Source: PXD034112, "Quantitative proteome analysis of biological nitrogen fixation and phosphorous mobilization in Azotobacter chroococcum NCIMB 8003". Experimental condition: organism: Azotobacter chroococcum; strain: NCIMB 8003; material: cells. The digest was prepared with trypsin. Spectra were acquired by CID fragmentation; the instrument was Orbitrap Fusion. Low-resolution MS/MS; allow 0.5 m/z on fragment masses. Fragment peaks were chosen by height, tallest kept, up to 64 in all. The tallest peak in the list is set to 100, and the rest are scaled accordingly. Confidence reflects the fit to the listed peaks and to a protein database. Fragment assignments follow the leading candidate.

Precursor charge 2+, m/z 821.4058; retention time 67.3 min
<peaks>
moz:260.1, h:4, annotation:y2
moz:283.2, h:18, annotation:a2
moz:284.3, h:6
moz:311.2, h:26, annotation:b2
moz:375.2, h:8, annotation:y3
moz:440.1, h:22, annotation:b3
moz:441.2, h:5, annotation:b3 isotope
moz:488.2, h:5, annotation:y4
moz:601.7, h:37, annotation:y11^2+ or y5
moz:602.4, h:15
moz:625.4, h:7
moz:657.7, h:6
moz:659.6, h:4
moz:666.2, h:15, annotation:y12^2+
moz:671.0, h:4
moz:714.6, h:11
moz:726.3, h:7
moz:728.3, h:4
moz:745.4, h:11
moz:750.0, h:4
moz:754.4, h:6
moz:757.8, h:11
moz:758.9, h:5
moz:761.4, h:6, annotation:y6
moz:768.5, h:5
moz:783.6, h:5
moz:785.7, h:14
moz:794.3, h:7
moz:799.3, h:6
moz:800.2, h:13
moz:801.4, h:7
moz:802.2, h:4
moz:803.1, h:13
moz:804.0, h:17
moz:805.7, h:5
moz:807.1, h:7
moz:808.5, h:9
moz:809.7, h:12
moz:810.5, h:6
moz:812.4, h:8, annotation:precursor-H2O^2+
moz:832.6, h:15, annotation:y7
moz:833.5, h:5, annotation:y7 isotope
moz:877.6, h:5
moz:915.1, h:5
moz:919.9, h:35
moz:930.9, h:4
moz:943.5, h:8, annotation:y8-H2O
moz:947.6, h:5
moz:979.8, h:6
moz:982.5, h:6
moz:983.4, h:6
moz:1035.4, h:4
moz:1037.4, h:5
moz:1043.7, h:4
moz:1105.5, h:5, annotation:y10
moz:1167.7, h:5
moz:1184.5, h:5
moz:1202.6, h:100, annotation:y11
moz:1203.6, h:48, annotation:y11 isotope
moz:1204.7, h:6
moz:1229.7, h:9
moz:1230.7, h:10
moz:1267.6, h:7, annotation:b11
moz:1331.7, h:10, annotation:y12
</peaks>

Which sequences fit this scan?
YFEPGSEAC[Carbamidomethyl]LLDIK
Confidence: secure

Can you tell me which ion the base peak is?
The annotation at m/z 1202.6 is y11, which stands for the last 11 residues (PGSEACLLDIK), charge 1+.

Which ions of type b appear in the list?
b2, b3 and b11.

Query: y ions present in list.
y2, y3, y4, y6, y7, y10, y11 and y12.

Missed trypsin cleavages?
It has none.